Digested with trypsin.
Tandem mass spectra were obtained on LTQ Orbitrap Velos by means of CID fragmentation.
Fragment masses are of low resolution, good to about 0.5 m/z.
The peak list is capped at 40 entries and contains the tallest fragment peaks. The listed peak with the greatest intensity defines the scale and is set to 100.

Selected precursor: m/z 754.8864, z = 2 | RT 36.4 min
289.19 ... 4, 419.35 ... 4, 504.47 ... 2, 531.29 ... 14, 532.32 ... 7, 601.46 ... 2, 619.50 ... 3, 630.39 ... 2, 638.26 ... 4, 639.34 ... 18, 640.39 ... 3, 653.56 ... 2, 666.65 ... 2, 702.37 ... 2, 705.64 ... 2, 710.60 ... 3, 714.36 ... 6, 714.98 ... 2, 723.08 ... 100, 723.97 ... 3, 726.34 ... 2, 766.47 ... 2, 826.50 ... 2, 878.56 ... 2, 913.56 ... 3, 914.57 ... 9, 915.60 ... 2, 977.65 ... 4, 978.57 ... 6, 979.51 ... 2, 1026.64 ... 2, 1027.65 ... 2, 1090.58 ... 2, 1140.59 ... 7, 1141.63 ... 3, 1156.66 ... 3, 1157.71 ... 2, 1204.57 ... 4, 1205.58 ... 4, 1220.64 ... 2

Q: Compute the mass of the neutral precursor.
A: With 1.00728 as the proton mass, (m/z − 1.00728) × 2 = 1507.758 Da.

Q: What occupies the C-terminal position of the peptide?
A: That is arginine (R).

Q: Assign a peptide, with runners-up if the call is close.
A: [+304.2054]-NLSM[+15.9949]PDLENR
Reliability: almost certain, 99%
Other contenders: none close

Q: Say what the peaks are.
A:
ion	m/z
y4	531.29
b6	978.57
b1	419.35
y2	289.19
y8	977.65
b3	619.50
b6 isotope	979.51

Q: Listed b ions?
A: b1, b3 and b6.

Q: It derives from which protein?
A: Beta-2-syntrophin (Sntb2, D3ZMX6, Rattus norvegicus), residues 281 to 290 (not unique: other genes encoding it, 1).

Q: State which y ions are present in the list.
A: y2, y4 and y8.

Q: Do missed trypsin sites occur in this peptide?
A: No missed cleavages.